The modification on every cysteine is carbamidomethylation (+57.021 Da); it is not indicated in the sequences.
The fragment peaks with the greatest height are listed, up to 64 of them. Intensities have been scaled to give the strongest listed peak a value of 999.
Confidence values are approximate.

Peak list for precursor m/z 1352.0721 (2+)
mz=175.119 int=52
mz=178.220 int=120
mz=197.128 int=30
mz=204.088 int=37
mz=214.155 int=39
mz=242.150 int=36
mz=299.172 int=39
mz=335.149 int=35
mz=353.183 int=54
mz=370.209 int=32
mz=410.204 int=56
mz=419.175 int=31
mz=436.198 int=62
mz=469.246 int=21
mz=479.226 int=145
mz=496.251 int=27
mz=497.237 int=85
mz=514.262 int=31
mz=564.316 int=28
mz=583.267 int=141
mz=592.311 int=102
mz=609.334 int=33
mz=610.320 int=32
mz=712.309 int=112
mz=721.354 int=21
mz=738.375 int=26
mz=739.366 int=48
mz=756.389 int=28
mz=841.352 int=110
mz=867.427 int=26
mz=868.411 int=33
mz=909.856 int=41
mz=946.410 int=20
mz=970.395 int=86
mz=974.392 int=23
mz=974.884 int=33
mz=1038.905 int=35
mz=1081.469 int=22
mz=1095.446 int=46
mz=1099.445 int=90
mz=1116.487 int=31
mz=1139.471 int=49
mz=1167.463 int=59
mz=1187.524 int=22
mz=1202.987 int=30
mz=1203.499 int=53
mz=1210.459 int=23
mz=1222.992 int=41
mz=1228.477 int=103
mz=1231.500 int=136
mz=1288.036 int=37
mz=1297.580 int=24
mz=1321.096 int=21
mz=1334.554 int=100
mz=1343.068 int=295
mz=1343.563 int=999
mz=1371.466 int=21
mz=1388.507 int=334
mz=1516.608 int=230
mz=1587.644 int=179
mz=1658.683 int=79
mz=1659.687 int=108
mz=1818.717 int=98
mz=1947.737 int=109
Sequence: QLGAGSIEECAAKCEEEEEFTCR, 0.99
Modified residues: only the fixed ones | Elemental formula: C108H171N31O44S3 | Calculated mass: 2702.1258 Da | Precursor mass error: +1.4 ppm | Share of listed intensity explained: 84% | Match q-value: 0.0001 | Source protein: Plasminogen (PLG, P12545) | Observed mass: 2702.130 Da
Peaks accounted for: 175.119 (y1) | 214.155 (a2) | 242.150 (b2) | 299.172 (b3) | 335.149 (y2) | 353.183 (b4-NH3) | 370.209 (b4) | 410.204 (b5-NH3) | 419.175 (y3-NH3) | 436.198 (y3) | 496.251 (b6-H2O) | 497.237 (b6-NH3) | 514.262 (b6) | 583.267 (y4) | 609.334 (b7-H2O) | 610.320 (b7-NH3) | 712.309 (y5) | 738.375 (b8-H2O) | 739.366 (b8-NH3) | 756.389 (b8) | 841.352 (y6) | 867.427 (b9-H2O) | 868.411 (b9-NH3) | 909.856 (y14 2+) | 970.395 (y7) | 974.392 (y15 2+) | 1038.905 (y16 2+) | 1095.446 (y17 2+) | 1099.445 (y8) | 1116.487 (b11) | 1167.463 (y19 2+) | 1187.524 (b12) | 1202.987 (y20 2+) | 1210.459 (y9-H2O) | 1222.992 (y21-NH3 2+) | 1228.477 (y9) | 1231.500 (y21 2+) | 1288.036 (y22 2+) | 1343.068 (prec-H2O 2+) | 1343.563 (prec-NH3 2+) | 1388.507 (y10) | 1516.608 (y11) | 1587.644 (y12) | 1658.683 (y13) | 1659.687 (y13 iso1) | 1818.717 (y14) | 1947.737 (y15)

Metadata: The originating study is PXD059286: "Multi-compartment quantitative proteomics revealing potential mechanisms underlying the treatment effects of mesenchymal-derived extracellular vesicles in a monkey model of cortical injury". This sample is of Macaca mulatta origin. Sample details: material: depleted plasma; health: cortical injury of primary motor cortex; time: 14 days after injury (before second infusion). Proteins were cut into peptides with trypsin. The spectra come from Orbitrap Fusion Lumos, and fragmentation was by HCD.